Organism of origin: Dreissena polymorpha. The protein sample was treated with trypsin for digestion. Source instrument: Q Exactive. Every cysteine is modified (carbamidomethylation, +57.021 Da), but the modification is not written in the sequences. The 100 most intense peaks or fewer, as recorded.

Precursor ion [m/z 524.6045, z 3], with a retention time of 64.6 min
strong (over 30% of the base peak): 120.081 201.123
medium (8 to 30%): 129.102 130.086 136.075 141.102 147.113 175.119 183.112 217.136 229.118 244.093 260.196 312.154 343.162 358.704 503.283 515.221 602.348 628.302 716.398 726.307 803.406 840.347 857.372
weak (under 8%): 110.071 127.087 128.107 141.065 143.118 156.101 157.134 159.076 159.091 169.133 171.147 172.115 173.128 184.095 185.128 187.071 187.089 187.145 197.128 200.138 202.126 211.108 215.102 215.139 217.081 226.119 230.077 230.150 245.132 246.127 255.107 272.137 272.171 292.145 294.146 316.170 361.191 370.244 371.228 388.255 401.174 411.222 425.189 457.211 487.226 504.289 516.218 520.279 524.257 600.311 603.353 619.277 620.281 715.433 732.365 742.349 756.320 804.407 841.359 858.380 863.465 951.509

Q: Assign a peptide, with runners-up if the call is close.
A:
  DRENLNDLVDQLK, firm, 99%

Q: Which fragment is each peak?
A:
| m/z | ion |
|---|---|
| 129.102 | y1-H2O |
| 602.348 | y5 |
| 515.221 | b4 |
| 857.372 | b7 |
| 147.113 | y1 |
| 503.283 | y4 |
| 343.162 | int(LND) |
| 130.086 | y1-NH3 |
| 628.302 | b5 |
| 260.196 | y2 |
| 840.347 | b7-NH3 |
| 600.311 | a5 |
| 603.353 | y5 isotope |
| 371.228 | y3-NH3 |
| 388.255 | y3 |
| 715.433 | y6 |
| 858.380 | b7 isotope |
| 742.349 | b6 |
| 370.244 | y3-H2O |
| 504.289 | y4 isotope |
| 272.137 | b2 |
| 487.226 | a4 |
| 401.174 | b3 |
| 255.107 | b2-NH3 |

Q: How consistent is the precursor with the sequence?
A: We calculate m/z 524.6056, so the error is -2.2 ppm.

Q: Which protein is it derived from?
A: Enoyl-[acyl-carrier-protein] reductase, mitochondrial (DPMN_128372, A0A9D4H3S2), residues 212 to 224.